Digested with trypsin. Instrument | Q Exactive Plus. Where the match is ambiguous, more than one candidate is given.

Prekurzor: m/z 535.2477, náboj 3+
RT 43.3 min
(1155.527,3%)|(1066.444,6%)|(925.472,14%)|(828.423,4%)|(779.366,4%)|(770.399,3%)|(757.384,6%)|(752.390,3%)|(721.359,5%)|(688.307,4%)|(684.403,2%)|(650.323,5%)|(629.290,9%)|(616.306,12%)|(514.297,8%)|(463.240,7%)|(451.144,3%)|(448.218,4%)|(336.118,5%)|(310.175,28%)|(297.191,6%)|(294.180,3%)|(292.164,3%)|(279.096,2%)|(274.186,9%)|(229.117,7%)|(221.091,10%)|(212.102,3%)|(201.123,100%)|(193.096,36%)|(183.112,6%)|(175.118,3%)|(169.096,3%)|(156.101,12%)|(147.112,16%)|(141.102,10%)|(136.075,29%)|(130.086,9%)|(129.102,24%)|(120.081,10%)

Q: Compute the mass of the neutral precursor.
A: Mass (neutral) 1602.721 Da, computed as (m/z − 1.00728) × 3.

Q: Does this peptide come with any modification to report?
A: No modification to report.

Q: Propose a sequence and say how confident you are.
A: DIGYDDPAKGFDYK
How sure: confident

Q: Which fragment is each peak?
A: 147.112 = y1+ | 310.175 = y2+ | 629.290 = y5+ | 757.384 = y6+ | 828.423 = y7+ | 925.472 = y8+ | 463.240 = y8++ | 1155.527 = y10+ | 688.307 = y12++ | 229.117 = b2+ | 129.102 = y1-H2O+ | 130.086 = y1-NH3+ | 292.164 = y2-H2O+ | 201.123 = a2+ | 141.102 = internal PA-CO | 169.096 = internal PA | 193.096 = internal GY-CO | 221.091 = internal GY | 279.096 = internal YD | 297.191 = internal PAK | 336.118 = internal GYD | 448.218 = internal KGFD | 451.144 = internal GYDD | 616.306 = internal PAKGFD | 120.081 = imm F | 136.075 = imm Y

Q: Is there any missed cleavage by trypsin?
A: n = 1; after K9.

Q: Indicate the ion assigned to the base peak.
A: m/z 201.123 is identified as a2+, representing the first 2 residues (DI), charge 1+, minus CO.

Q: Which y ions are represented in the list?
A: y1, y2, y5, y6, y7, y8, y10 and y12.